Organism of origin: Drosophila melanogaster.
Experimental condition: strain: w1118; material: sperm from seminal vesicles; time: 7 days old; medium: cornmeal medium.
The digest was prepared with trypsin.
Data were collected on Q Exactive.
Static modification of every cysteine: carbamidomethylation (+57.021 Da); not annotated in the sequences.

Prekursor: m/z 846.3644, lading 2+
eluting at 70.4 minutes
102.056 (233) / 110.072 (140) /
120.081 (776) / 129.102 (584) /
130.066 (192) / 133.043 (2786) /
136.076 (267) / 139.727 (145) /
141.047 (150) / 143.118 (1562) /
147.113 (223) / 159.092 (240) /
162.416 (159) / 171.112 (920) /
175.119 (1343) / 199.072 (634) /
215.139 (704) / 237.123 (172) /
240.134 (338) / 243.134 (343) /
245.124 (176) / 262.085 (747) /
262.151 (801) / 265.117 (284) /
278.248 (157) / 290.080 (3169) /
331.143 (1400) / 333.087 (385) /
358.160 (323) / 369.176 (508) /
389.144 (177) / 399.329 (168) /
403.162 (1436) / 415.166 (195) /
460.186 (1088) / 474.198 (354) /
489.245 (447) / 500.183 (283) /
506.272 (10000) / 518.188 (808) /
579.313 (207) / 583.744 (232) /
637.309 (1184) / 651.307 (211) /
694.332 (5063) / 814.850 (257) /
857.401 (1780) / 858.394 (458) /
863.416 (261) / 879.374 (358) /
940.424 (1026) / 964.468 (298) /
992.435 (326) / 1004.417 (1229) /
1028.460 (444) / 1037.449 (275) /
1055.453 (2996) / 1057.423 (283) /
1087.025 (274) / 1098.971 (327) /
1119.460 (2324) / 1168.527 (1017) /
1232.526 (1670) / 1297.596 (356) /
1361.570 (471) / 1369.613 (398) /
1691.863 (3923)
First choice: AVCELDM[+15.9949]YGMPFSR
Confidence: 0.99
Alternative assignments: -
Modified residues: oxidation on M7
Elemental formula: C72H110N18O23S3
Bond coverage: 11 of 13
Protein match: Succinate dehydrogenase [ubiquinone] flavoprotein subunit, mitochondrial (SdhAL, Q8SX97)
Precursor neutral mass: 1690.714 Da
Residues the ladder does not order: A1-V2, P11-F12
Peak identities: 506.27 y4, 694.33 y6, 290.08 int. CE, 1055.45 y9-CH4SO, 133.04 immonium C(cam), 1119.46 y9, 857.40 y7, 1232.53 y10, 143.12 a2, 403.16 int. CEL, 331.14 b3, 175.12 y1, 1004.42 y8, 637.31 y5, 460.19 b4, 171.11 b2, 518.19 int. CELD, 262.15 y2, 120.08 immonium F, 262.09 int. CE-CO, 215.14 int. EL-CO, 1361.57 y11, 489.25 y4-NH3, 243.13 int. EL, 358.16 int. ELD, 136.08 immonium Y, 102.06 immonium E, 245.12 y2-NH3